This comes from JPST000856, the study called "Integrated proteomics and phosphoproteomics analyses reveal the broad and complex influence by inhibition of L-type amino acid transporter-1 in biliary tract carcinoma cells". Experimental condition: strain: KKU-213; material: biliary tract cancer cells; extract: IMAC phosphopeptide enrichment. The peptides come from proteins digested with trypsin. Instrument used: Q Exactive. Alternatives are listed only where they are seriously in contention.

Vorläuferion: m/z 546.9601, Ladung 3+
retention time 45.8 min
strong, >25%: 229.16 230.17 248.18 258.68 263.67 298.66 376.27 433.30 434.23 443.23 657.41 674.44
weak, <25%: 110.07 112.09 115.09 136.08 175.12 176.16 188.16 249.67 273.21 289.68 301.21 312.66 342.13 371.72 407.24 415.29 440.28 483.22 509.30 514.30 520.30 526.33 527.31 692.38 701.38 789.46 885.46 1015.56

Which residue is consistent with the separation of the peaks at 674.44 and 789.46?
gap=115.02; residue=aspartate (D); residue mass=115.03

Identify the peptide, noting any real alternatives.
  [+229.1629]-ARS[+79.9663]PEDQLGK[+229.1629] (0.99)

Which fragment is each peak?
112.09 is R-NH3 immonium, 229.16 is b2++, 230.17 is whole tag, 263.67 is b3-H3PO4++, 273.21 is a1, 301.21 is b1, 312.66 is b3++, 342.13 is int PED, 376.27 is y1, 415.29 is y2-H2O, 433.30 is y2, 434.23 is b6-H3PO4++, 440.28 is b2-NH3, 483.22 is b6++, 514.30 is precursor-H3PO4+++, 526.33 is b3-H3PO4, 657.41 is y4-NH3, 674.44 is y4, 789.46 is y5, 1015.56 is y7

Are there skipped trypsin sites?
It contains 1, located after R2.

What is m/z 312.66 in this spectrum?
Peak at m/z 312.66, assigned b3++: the first 3 residues (ARS), charge 2+.

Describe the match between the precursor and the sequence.
Error in ppm: +2.5 (calculated m/z 546.9587).